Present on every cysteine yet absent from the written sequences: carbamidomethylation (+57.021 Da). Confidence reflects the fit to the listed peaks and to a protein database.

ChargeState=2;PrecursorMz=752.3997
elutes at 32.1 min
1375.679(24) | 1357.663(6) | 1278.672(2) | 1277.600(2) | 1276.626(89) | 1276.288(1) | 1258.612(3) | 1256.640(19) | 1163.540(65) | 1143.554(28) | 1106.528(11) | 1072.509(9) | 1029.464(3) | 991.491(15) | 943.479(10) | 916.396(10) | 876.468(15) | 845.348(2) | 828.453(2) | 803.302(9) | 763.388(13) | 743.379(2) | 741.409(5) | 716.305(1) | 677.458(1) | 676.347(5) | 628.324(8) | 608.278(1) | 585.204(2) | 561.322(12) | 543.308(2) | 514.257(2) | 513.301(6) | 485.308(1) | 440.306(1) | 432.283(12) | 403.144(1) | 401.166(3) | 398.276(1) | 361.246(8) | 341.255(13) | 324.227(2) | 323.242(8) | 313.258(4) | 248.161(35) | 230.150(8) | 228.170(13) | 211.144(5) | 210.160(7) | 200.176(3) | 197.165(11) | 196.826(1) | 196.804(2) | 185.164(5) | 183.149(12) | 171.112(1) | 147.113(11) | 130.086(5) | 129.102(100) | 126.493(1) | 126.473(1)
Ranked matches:
* KVIGDDLSDEAITK (prob. 99%)
Modified residues: none; Chemical formula: C64H110N16O25; Mass error: +1.4 ppm; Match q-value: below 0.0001; Organism: Sordaria macrospora
Assignments: 147.11 (y1 +K), 248.16 (y2 +T), 361.25 (y3 +I), 432.28 (y4 +A), 561.32 (y5 +E), 676.35 (y6 +D), 763.39 (y7 +S), 876.47 (y8 +L), 991.49 (y9 +D), 1106.53 (y10 +D), 1163.54 (y11 +G), 1276.63 (y12 +I), 1375.68 (y13 +V), 228.17 (b2 +KV), 341.26 (b3 +I), 398.28 (b4 +G), 513.30 (b5 +D), 628.32 (b6 +D), 741.41 (b7 +L), 828.45 (b8 +S), 943.48 (b9 +D), 1072.51 (b10 +E), 1143.55 (b11 +A), 1256.64 (b12 +I), 1357.66 (b13 +T), 129.10 (y1-H2O), 130.09 (y1-NH3), 230.15 (y2-H2O), 543.31 (y5-H2O), 1258.61 (y12-H2O), 210.16 (b2-H2O), 211.14 (b2-NH3), 323.24 (b3-H2O), 324.23 (b3-NH3), 200.18 (a2), 313.26 (a3), 485.31 (a5), 171.11 (internal IG), 401.17 (internal IGDD), 403.14 (internal SDEA)

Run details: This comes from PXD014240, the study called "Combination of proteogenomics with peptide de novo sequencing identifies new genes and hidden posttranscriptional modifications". The sample material stems from Sordaria macrospora. Recorded for this sample: strain: R19027 (wild type); genotype: wild type; genome: PRJNA391581; material: mycelium; time: 7 days; medium: BMM liquid medium; method: trypsin digestion, pH 8. Protease used: trypsin.